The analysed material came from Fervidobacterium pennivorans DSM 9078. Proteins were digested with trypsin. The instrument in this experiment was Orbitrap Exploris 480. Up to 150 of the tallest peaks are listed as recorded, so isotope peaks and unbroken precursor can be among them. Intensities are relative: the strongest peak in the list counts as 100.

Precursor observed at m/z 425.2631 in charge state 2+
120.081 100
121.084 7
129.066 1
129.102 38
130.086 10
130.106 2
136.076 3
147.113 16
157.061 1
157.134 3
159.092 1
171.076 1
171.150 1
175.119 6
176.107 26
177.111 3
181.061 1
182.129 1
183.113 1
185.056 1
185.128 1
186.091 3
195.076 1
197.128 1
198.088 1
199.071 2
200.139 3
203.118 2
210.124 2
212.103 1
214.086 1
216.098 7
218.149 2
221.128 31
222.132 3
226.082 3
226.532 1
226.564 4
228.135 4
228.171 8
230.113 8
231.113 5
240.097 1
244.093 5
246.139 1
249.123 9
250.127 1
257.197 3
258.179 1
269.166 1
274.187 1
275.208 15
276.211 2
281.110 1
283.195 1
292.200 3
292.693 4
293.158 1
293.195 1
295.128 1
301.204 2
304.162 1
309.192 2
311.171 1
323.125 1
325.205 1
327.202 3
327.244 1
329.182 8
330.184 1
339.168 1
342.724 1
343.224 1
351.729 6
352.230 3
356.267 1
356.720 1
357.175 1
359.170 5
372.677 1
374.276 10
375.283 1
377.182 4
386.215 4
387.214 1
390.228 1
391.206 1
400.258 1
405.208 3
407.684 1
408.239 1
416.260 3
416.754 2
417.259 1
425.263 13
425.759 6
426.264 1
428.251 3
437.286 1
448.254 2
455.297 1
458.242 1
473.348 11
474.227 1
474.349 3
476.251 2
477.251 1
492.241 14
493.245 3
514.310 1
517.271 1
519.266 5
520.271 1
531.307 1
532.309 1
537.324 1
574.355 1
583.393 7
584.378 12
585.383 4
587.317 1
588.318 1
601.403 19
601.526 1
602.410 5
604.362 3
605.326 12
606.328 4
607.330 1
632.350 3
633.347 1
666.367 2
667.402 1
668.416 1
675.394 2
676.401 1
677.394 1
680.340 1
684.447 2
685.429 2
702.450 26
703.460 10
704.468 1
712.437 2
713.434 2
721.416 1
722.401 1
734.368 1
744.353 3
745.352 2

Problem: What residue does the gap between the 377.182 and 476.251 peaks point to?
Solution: The difference is 99.069, which corresponds to valine (V), residue mass 99.068.

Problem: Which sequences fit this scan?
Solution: {"FTQVVKK": 0.99}

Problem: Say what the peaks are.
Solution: [(147.113, "y1"), (275.208, "y2"), (374.276, "y3"), (473.348, "y4"), (601.403, "y5"), (301.204, "y5++"), (702.450, "y6"), (351.729, "y6++"), (249.123, "b2"), (377.182, "b3"), (476.251, "b4"), (129.102, "y1-H2O"), (130.086, "y1-NH3"), (257.197, "y2-H2O"), (258.179, "y2-NH3"), (356.267, "y3-H2O"), (584.378, "y5-NH3"), (292.693, "y5-NH3++"), (684.447, "y6-H2O"), (685.429, "y6-NH3"), (342.724, "y6-H2O++"), (231.113, "b2-H2O"), (359.170, "b3-H2O"), (458.242, "b4-H2O"), (221.128, "a2"), (448.254, "a4"), (416.260, "parent-H2O++"), (416.754, "parent-NH3++"), (425.263, "parent++"), (200.139, "int QV-CO"), (212.103, "int TQ-H2O"), (228.135, "int QV"), (228.171, "int VK"), (230.113, "int TQ"), (311.171, "int TQV-H2O"), (327.202, "int QVV"), (329.182, "int TQV"), (428.251, "int TQVV"), (455.297, "int QVVK"), (120.081, "immonium F"), (121.084, "immonium F isotope"), (130.106, "y1-H2O isotope"), (222.132, "a2 isotope"), (250.127, "b2 isotope"), (276.211, "y2 isotope"), (293.195, "y5-NH3++ isotope"), (330.184, "int TQV isotope"), (343.224, "y6-H2O++ isotope"), (352.230, "y6++ isotope"), (417.259, "parent-NH3++ isotope"), (474.349, "y4 isotope"), (477.251, "b4 isotope"), (585.383, "y5-NH3 isotope"), (602.410, "y5 isotope")]

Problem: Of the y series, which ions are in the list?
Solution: y1, y2, y3, y4, y5 and y6.

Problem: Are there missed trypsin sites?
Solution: 1, after K6.

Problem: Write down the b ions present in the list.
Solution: b2, b3 and b4.